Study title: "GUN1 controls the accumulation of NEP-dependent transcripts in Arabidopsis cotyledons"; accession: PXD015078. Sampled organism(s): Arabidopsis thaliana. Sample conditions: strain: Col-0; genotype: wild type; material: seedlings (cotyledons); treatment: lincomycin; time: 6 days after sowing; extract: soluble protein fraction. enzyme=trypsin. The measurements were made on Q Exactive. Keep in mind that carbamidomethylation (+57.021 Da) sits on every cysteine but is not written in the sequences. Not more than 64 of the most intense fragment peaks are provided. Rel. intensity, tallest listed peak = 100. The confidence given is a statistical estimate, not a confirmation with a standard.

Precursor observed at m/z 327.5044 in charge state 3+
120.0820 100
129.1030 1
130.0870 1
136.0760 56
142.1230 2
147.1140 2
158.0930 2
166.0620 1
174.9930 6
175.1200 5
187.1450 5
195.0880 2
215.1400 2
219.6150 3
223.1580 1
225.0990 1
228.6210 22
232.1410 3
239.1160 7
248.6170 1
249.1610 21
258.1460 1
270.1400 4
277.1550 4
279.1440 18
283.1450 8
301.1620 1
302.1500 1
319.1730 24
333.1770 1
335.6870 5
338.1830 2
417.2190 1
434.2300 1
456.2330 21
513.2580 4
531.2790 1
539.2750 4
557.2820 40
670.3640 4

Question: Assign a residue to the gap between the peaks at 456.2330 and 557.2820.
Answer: Gap: 101.0490 | Match: threonine (T) | Residue mass: 101.0477

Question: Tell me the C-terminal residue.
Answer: The residue is arginine (R).

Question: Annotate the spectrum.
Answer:
- 120.0820: imm. F
- 136.0760: imm. Y
- 557.2820: y5+
- 319.1730: y3+
- 228.6210: y4++
- 249.1610: internal YI-CO
- 456.2330: y4+
- 279.1440: y5++
- 283.1450: a2+
- 239.1160: internal TH
- 335.6870: y6++
- 175.1200: y1+
- 187.1450: internal IT-CO
- 270.1400: y5-H2O++
- 670.3640: y6+
- 539.2750: y5-H2O+
- 277.1550: internal YI
- 219.6150: y4-H2O++
- 232.1410: y2+
- 215.1400: internal IT
- 158.0930: y1-NH3+
- 225.0990: internal HS
- 301.1620: y3-H2O+
- 417.2190: y7++
- 302.1500: y3-NH3+

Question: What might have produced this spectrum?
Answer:
1. FYITHSGR (almost certain)

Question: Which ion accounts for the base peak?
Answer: That's imm. F at m/z 120.0820, in other words the immonium ion of phenylalanine.